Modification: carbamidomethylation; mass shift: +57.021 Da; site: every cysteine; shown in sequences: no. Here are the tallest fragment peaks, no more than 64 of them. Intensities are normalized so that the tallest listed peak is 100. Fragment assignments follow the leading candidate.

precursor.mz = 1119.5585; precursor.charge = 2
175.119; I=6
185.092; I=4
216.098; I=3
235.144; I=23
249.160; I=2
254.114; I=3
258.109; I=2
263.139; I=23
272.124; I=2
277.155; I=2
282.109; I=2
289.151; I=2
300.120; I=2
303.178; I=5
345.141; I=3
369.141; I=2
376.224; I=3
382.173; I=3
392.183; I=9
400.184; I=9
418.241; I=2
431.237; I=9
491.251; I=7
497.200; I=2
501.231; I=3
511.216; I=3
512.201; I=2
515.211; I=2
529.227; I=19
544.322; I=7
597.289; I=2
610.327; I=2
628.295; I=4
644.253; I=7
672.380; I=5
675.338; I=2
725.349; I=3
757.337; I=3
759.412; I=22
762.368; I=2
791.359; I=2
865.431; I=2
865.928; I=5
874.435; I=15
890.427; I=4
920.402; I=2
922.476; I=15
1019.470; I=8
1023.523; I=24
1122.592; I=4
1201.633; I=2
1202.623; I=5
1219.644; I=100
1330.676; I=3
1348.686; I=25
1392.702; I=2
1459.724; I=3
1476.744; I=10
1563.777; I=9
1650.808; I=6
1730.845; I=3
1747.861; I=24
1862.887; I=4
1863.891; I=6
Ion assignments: {"175.119": "y1 +R", "303.178": "y2 +Q", "431.237": "y3 +Q", "544.322": "y4 +L", "672.380": "y5 +Q", "759.412": "y6 +S", "922.476": "y7 +Y", "1023.523": "y8 +T", "1122.592": "y9 +V", "1219.644": "y10 +P", "610.327": "y10++", "1348.686": "y11 +E", "1476.744": "y12 +Q", "1563.777": "y13 +S", "1650.808": "y14 +S", "1747.861": "y15 +P", "874.435": "y15++", "1862.887": "y16 +D", "263.139": "b2 +VY", "376.224": "b3 +L", "491.251": "b4 +D", "675.338": "b6 +PS", "762.368": "b7 +S", "890.427": "b8 +Q", "1019.470": "b9 +E", "1201.633": "y10-H2O", "1202.623": "y10-NH3", "1330.676": "y11-H2O", "1459.724": "y12-NH3", "1730.845": "y15-NH3", "865.431": "y15-H2O++", "865.928": "y15-NH3++", "235.144": "a2", "185.092": "PS internal", "216.098": "SQ internal", "249.160": "YL-CO internal", "254.114": "PSS-H2O internal", "258.109": "QE internal", "272.124": "PSS internal", "277.155": "YL internal", "282.109": "DPS-H2O internal", "300.120": "DPS internal", "345.141": "SQE internal", "392.183": "YLD internal", "400.184": "PSSQ internal", "529.227": "PSSQE internal", "1863.891": "y16 M+1"}
Hits:
1. VYLDPSSQEPVTYSQLQQR 99%
Monoisotopic mass: 2237.0964 Da; Precursor mass error: +2.7 ppm; Cleavages seen: 17 of 18; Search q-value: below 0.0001; Order not fixed by the main ion series: V1-Y2

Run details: The sample was taken from Cricetulus griseus. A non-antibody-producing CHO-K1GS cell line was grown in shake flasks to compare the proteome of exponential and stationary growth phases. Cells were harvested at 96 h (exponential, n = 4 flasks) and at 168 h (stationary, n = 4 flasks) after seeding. Conditions of this sample: strain: CHO-K1GS (non-antibody producing); material: cell pellet; medium: CD FortiCHO with 4 mM L-glutamine; treatment: cycloheximide before harvest; dose: 100 µg/ml for 5 min; time: 96 h (exponential phase). Proteolysis: trypsin. Mass spectrometer: Orbitrap Eclipse. Fragmentation method: HCD.